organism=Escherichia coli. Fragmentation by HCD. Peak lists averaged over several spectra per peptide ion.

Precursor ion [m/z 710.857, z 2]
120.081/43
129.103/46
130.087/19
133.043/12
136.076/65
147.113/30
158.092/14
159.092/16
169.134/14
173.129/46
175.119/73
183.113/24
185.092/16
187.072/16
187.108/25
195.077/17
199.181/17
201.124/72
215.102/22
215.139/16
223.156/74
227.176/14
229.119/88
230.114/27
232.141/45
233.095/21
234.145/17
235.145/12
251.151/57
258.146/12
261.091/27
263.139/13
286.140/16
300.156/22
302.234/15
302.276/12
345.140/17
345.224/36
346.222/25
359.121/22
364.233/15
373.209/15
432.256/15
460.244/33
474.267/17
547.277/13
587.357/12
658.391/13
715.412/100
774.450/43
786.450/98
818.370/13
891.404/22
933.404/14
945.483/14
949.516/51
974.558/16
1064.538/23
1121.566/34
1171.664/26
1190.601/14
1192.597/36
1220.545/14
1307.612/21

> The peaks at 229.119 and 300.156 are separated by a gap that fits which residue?
The residue matching the gap of 71.037 is alanine (A), residue mass 71.037.

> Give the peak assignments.
175.119	y1 +R
232.141	y2 +G
345.224	y3 +I
474.267	y4 +E
587.357	y5 +L
658.391	y6 +A
715.412	y7 +G
786.450	y8 +A
949.516	y9 +Y
1064.538	y10 +D
1121.566	y11 +G
1192.597	y12 +A
1307.612	y13 +D
229.119	b2 +ID
300.156	b3 +A
158.092	y1-NH3
201.124	a2
187.072	int. DA
359.121	int. DAGD
136.076	imm. Y

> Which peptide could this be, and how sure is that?
1) IDAGDYAGALEIGR (confidence 99%)

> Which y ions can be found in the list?
y1, y2, y3, y4, y5, y6, y7, y8, y9, y10, y11, y12 and y13.